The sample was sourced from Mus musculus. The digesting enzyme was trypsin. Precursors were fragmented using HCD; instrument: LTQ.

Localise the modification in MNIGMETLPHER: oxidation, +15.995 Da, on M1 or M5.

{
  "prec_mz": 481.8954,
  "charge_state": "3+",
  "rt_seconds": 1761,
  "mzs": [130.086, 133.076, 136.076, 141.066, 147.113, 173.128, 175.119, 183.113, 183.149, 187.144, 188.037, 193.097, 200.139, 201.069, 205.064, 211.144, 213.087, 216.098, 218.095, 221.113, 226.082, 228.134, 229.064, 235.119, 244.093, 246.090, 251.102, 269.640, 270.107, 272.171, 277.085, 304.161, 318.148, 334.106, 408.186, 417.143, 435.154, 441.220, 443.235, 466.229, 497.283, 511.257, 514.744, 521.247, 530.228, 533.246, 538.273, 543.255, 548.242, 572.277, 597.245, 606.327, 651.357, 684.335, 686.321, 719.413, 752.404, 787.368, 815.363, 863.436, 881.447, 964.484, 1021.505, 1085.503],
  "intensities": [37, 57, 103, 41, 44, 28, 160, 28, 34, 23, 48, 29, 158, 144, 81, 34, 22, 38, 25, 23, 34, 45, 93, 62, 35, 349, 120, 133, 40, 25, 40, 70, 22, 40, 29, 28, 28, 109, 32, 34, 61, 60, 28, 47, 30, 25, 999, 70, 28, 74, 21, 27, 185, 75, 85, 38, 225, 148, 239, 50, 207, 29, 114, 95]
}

b2 at 246.090, y9++ at 543.255 and y9 at 1085.503 can be matched with the modification on M5, but not with it on M1. M5 is the site: MNIGM[Oxidation]ETLPHER.

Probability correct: 99%
Ion assignments: 175.12 = y1, 183.15 = internal-LP-CO, 200.14 = internal-NI-CO, 205.06 = internal-GM[Oxidation], 211.14 = internal-LP, 218.10 = a2, 221.11 = y3++, 228.13 = internal-NI, 229.06 = b2-NH3, 235.12 = internal-PH, 246.09 = b2, 269.64 = y4++, 277.09 = internal-M[Oxidation]E, 304.16 = y2, 318.15 = internal-IGM[Oxidation], 334.11 = internal-GM[Oxidation]E, 435.15 = internal-GM[Oxidation]ET, 441.22 = y3, 511.26 = y9-CH4SO++, 514.74 = y8++, 521.25 = y4-NH3, 538.27 = y4, 543.26 = y9++, 651.36 = y5, 752.40 = y6, 863.44 = y7-H2O, 881.45 = y7, 964.48 = y8-CH4SO, 1021.51 = y9-CH4SO, 1085.50 = y9